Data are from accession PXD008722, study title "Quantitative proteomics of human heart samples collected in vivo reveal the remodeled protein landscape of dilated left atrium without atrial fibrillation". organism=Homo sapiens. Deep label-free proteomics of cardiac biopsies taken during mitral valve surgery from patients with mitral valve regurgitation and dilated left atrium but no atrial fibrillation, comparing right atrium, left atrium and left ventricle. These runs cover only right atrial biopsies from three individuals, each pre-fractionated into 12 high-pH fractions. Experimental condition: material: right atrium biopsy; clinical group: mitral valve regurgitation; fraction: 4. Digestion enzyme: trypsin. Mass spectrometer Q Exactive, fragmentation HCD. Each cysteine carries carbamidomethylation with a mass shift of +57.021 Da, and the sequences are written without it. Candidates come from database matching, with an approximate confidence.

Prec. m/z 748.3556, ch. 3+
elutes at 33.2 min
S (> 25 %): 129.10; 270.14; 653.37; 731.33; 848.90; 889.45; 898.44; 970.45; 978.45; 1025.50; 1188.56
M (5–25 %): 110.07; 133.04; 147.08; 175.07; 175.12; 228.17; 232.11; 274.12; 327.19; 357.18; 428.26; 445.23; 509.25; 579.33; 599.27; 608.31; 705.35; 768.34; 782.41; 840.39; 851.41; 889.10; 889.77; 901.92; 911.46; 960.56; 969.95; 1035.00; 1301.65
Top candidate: SSLCVNGSHIYNEEPQGPVR [99%]
PTMs: only the fixed ones
Molecular formula: C94H147N29O33S
Calculated mass: 2242.0437 Da
Matched intensity: 53%
Protein: Rab11 family-interacting protein 5 (RAB11FIP5, Q9BXF6)
Organism: Homo sapiens
Precursor neutral mass: 2242.045 Da
What each peak is: 110.07: Imm-H; 133.04: Imm-C(cam); 147.08: a2; 175.07: b2; 175.12: y1; 270.14: b3-18; 274.12: internal-LC; 327.19: y6^2; 428.26: y4; 653.37: y6; 782.41: y7; 840.39: y15-17^2; 848.90: y15^2; 898.44: y16^2; 911.46: y8; 969.95: y17-17^2; 978.45: y17^2; 1025.50: y9; 1035.00: y18^2; 1188.56: y10; 1301.65: y11